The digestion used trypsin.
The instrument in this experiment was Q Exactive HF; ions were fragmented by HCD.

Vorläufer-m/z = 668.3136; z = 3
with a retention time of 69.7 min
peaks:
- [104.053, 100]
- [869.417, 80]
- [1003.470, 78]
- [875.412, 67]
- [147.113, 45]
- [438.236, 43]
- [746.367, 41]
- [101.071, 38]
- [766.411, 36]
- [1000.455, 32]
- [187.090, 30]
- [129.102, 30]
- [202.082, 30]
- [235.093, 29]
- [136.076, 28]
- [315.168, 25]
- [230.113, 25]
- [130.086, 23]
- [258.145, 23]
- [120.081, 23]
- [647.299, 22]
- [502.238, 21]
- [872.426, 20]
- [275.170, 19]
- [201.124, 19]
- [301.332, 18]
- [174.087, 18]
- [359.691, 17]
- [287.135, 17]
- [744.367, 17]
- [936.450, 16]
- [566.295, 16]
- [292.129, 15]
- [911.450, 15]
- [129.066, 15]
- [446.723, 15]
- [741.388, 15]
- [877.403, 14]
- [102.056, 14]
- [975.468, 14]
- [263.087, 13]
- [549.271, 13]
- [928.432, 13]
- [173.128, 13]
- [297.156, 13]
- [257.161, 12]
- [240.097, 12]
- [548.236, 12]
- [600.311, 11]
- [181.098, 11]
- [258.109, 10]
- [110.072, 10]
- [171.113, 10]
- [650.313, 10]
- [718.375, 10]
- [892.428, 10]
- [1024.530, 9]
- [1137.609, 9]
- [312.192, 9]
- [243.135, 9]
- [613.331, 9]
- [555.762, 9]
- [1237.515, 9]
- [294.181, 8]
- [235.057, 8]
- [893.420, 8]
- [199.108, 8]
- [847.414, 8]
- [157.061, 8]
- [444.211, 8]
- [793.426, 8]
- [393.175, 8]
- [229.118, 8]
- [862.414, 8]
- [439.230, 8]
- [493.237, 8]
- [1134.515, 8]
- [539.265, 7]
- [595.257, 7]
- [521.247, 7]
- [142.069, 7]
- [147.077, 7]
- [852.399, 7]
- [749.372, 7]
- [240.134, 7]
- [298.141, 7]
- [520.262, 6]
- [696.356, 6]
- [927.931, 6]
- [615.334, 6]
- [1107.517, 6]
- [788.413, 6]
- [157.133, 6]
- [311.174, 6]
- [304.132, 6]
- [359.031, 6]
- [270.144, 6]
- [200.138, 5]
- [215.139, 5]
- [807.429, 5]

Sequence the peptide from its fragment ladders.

The neutral mass of the precursor (m/z 668.3136, 3+) is 2001.919 Da.

From the C-terminus, the y series, with water plus one proton (19.018) as its origin:
y1 147.113: +128.095 = K
y2 275.170: +128.057 = Q
y3 438.236: +163.066 = Y
y4 566.295: +128.059 = Q
y6 766.411: +200.116 = a gap that may be L/I + S, or T + V (this step gives no order)
y7 869.417: +103.006 = C
y8 1000.455: +131.038 = M
Between the last y ion and the whole peptide (MH+): 1002.47 = an unassigned stretch

b series from the N-terminal end, starting value H+ (1.007):
b2 263.087: +262.080 = a gap that may be D + F, or D + M(+15.99), or M + M (this step gives no order)
b4 548.236: +285.149 = a gap that may be E + R, or V + W (this step gives no order)
b5 647.299: +99.063 = V
b6 746.367: +99.068 = V
b7 875.412: +129.045 = E
b8 1003.470: +128.058 = Q
b9 1134.515: +131.045 = M
b10 1237.515: +103.000 = C

Partial sequence: {262.080}{285.149}VVEQMC{200.116}QYQK.

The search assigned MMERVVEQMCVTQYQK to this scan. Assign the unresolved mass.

262.080 = MM (calculated 262.081)
285.149 = ER (calculated 285.144)
200.116 = VT (calculated 200.116)
Peptide mass: 2001.914 Da (calculated).

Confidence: 99%
Ions assigned:
104.053	imm(M)
869.417	y7
1003.470	b8
875.412	b7
147.113	y1
438.236	y3
746.367	b6
101.071	imm(Q)
766.411	y6
1000.455	y8
129.102	y1-H2O
235.093	a2
136.076	imm(Y)
230.113	TQ internal
130.086	y1-NH3
258.145	y2-NH3
647.299	b5
502.238	b8++
275.170	y2
201.124	VT internal
936.450	y15++
566.295	y4
292.129	QY internal
102.056	imm(E)
975.468	a8
263.087	b2
549.271	y4-NH3
928.432	y15-NH3++ 13C
173.128	VT-CO internal
257.161	y2-H2O
240.097	EQ-H2O internal
548.236	b4
258.109	EQ internal
650.313	y5-NH3
718.375	a6
555.762	y9-H2O++
1237.515	b10
235.057	MC internal
847.414	a7
393.175	TQY internal
229.118	VE internal
862.414	y14-NH3++
493.237	b8-H2O++
1134.515	b9
852.399	y7-NH3
749.372	y6-NH3
927.931	y15-NH3++
304.132	CVT internal